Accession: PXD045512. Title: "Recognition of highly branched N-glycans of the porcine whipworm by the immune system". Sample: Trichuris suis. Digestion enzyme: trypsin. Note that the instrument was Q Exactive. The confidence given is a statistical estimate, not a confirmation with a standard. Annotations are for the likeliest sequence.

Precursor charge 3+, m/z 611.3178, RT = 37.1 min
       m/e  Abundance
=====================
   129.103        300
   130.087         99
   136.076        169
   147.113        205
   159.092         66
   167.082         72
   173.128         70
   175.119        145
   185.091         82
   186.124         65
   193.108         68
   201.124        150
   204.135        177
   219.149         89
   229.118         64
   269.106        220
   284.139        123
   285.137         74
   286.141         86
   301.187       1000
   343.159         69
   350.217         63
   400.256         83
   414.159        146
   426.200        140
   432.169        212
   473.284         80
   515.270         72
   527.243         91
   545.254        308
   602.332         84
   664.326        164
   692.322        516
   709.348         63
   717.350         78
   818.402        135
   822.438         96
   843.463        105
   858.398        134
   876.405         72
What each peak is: y1 +K = 147.113; y2 +G = 204.135; y3 +P = 301.187; y4 +V = 400.256; y8 = 843.463; b2 +HM = 269.106; b3 +Y = 432.169; b4 +L = 545.254; b5 +F = 692.322; b7 +PS = 876.405; y1-H2O = 129.103; y1-NH3 = 130.087; y2-H2O = 186.124; b3-H2O = 414.159; b4-H2O = 527.243; b7-H2O = 858.398; a5 = 664.326; internal PS-H2O = 167.082; internal SI-CO = 173.128; internal PS = 185.091; internal SI = 201.124; internal DL = 229.118; internal IND = 343.159; Y immonium = 136.076
Potential peptides: {"HMYLFPSINDLTVPGK": "secure, 99%"}
Chemical formula: C85H130N20O23S; Mass error: -1.2 ppm; Matched intensity: 76%; Bonds covered: 10 of 15; Order not shown by the fragments: H1-M2, P6-S7, N9-T12
Another precursor seems to contribute: IVHFLGSTKPWMLLTDENLAR [z=4] - y1 = 175.119; b3 = 350.217; y4 = 473.284; y6 = 717.350; y7 = 818.402